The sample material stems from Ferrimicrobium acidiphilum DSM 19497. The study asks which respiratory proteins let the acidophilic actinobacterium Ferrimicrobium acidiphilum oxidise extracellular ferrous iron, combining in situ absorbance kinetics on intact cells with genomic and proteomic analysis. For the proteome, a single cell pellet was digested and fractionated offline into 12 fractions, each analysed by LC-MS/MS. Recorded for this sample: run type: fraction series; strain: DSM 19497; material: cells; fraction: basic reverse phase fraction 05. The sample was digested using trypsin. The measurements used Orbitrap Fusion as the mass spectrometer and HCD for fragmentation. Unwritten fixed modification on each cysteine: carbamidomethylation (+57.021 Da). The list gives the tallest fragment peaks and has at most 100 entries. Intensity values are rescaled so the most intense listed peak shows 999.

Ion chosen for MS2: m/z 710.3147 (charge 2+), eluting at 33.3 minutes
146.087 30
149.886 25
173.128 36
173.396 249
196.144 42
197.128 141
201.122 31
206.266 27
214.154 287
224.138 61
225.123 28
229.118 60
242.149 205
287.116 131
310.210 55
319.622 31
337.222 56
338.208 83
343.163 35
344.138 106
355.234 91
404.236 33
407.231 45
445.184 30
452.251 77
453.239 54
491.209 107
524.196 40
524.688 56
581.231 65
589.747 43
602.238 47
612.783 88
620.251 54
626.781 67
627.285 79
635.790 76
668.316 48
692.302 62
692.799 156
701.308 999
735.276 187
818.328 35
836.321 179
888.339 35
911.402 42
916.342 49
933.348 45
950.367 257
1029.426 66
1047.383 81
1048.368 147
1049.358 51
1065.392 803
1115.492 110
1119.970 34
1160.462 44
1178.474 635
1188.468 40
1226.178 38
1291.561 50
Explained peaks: internal-ID-CO 201.122; a2 214.154; b2-H2O 224.138; b2-NH3 225.123; internal-ID 229.118; b2 242.149; y2 287.116; b3-H2O 337.222; b3-NH3 338.208; internal-IDN 343.163; y3 344.138; b3 355.234; b4-H2O 452.251; b4-NH3 453.239; y4 491.209; y9-H2O++ 524.196; y9-NH3++ 524.688; y10-NH3++ 581.231; y10++ 589.747; y5-H2O 602.238; y5 620.251; b11-H2O++ 626.781; b11-H2O++ isotope 627.285; b11++ 635.790; b6-NH3 668.316; precursor-H2O++ 701.308; y6 735.276; y7 836.321; b8-H2O 911.402; y8-NH3 933.348; y8 950.367; y9-H2O 1047.383; y9-NH3 1048.368; y9 1065.392; b10-H2O 1115.492; y10-H2O 1160.462; y10 1178.474; y11 1291.561
Candidate: QLIDNTDEFGHM
How sure: 99%
PTMs: none; Elemental formula: C60H90N16O22S; Share of listed intensity explained: 80%; Bonds covered: 11 of 11; Taxon: Ferrimicrobium acidiphilum; Precursor neutral mass: 1418.615 Da